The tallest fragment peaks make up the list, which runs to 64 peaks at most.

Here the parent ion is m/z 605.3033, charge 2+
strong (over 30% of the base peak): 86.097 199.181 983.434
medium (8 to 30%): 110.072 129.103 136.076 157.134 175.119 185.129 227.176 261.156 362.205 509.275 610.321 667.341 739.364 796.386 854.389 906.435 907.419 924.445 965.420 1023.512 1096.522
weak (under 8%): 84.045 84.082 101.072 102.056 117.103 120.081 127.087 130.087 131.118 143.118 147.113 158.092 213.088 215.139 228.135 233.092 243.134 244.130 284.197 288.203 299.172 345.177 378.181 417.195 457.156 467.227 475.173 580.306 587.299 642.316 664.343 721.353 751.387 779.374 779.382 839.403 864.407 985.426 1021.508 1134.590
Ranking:
1. LLEDETFTNK | very high
Modifications: none
Formula: C53H84N12O20
Calculated monoisotopic mass: 1208.5925 Da
Share of listed intensity explained: 57%
Backbone bonds with an ion: 9 of 9
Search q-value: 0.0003
Measured neutral mass: 1208.592 Da
Assignments:
147.113 → y1
261.156 → y2
362.205 → y3
509.275 → y4
610.321 → y5
739.364 → y6
854.389 → y7
983.434 → y8
1096.522 → y9
227.176 → b2
129.103 → y1-H2O
130.087 → y1-NH3
244.130 → y2-NH3
345.177 → y3-NH3
721.353 → y6-H2O
965.420 → y8-H2O
199.181 → a2
215.139 → internal-LE-CO
243.134 → internal-LE
84.045 → immonium E-H2O
84.082 → immonium K-NH3
86.097 → immonium L/I
102.056 → immonium E
120.081 → immonium F

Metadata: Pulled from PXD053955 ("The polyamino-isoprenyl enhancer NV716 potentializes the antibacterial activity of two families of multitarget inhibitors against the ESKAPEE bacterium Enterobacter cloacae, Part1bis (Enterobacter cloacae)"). Sample species: Enterobacter cloacae. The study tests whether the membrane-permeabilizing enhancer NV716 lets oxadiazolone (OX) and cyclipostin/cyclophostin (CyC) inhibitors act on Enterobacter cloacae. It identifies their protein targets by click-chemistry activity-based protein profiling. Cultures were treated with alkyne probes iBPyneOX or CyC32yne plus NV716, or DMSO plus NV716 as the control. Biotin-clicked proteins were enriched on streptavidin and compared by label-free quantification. Digestion enzyme: trypsin. Acquired on Q Exactive Plus. Where isotope peaks gave a fragment's charge, it was converted to its singly charged m/z.